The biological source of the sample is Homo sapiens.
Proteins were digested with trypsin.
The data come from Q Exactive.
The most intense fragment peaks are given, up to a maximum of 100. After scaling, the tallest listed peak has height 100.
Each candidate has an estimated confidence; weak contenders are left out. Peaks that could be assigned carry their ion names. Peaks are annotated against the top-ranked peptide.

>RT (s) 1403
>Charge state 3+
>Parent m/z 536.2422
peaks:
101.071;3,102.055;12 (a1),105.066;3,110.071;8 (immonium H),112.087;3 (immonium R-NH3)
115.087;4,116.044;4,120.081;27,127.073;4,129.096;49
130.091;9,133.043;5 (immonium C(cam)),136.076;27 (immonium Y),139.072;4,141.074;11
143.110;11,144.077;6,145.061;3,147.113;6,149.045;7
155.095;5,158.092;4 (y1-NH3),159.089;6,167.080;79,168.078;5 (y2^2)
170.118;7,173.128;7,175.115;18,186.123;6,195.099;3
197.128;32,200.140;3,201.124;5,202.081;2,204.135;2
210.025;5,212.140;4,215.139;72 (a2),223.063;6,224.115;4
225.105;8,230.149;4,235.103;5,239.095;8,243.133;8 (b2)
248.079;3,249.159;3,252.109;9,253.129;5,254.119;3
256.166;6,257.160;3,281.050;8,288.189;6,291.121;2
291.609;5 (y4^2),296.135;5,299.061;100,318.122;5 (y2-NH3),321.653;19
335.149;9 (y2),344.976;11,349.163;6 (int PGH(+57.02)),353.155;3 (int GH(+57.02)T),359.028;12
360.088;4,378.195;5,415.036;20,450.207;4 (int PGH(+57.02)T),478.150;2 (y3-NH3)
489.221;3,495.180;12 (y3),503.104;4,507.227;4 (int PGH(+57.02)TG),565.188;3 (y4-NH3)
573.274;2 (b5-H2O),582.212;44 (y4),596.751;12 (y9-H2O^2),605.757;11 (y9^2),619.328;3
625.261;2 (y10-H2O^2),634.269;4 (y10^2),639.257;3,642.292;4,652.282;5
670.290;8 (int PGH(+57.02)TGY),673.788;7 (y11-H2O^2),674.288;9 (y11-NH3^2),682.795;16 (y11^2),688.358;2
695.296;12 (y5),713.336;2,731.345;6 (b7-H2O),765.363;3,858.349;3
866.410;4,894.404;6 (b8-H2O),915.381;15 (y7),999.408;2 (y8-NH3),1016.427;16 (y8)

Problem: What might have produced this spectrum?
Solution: ELPGH(+57.02)TGYLSC(+57.02)C(+57.02)R - 0.90

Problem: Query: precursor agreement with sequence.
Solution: Referenced to the computed m/z of 536.2415, the error is +1.2 ppm.

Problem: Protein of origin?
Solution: Guanine nucleotide-binding protein G(I)/G(S)/G(T) subunit beta-2 (GNB2, P62879), residues 138 to 150 (other genes whose proteins hold it: 1).

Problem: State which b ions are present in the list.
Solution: b2.